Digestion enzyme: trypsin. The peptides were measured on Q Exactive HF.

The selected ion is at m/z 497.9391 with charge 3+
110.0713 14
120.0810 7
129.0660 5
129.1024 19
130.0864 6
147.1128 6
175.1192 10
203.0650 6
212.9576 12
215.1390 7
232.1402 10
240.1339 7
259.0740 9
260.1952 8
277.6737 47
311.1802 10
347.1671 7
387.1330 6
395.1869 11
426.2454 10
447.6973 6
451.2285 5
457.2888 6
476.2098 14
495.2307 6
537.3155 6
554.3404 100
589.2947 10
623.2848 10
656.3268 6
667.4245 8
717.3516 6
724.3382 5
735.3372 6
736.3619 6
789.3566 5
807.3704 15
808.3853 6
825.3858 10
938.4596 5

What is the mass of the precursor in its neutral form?
The value is 1490.795 Da, the product of (m/z − 1.00728) and 3.

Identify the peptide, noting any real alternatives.
GASAHAQTTLPGRPK [high, 99%]

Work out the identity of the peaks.
imm H (110.07); b2 (129.07); y1-H2O (129.10); y1-NH3 (130.09); y1 (147.11); int(TL) (215.14); y5^2 (277.67); int(PGR) (311.18); y12^3 (426.25); y4 (457.29); b6 (495.23); y5-NH3 (537.32); y5 (554.34); b7 (623.28); y6 (667.42); b8 (724.34); b9-H2O (807.37); b9 (825.39); b10 (938.46)